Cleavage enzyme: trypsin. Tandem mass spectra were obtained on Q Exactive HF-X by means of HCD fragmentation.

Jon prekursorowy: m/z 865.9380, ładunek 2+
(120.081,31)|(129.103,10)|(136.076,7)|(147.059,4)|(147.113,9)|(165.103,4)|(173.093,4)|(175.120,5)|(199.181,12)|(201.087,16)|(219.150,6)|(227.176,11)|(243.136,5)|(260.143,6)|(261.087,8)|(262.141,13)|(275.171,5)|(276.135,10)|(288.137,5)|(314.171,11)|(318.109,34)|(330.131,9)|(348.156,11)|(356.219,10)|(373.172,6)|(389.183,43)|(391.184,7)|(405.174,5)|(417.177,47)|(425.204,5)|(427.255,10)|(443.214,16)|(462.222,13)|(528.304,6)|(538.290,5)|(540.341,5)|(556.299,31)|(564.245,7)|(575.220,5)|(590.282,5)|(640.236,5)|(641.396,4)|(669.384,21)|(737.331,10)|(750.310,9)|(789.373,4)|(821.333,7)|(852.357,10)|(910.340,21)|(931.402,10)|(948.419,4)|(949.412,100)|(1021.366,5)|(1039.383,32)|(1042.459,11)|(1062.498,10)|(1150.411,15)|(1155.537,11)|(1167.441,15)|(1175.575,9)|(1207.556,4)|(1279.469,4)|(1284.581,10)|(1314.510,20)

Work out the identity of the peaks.
949.41 is y9; 556.30 is b5; 669.38 is b6; 443.21 is int(IEAE); 462.22 is y4; 199.18 is a2; 227.18 is b2; 314.17 is int(IEA); 129.10 is y1-H2O; 737.33 is y7; 852.36 is y8; 931.40 is y9-H2O; 1062.50 is y10; 427.26 is b4; 356.22 is b3; 330.13 is int(EAE); 1175.58 is y11; 147.11 is y1; 528.30 is a5; 538.29 is b5-H2O

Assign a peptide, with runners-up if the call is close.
{"IIEAELIPN[+0.9840]STSEEGK": 0.99}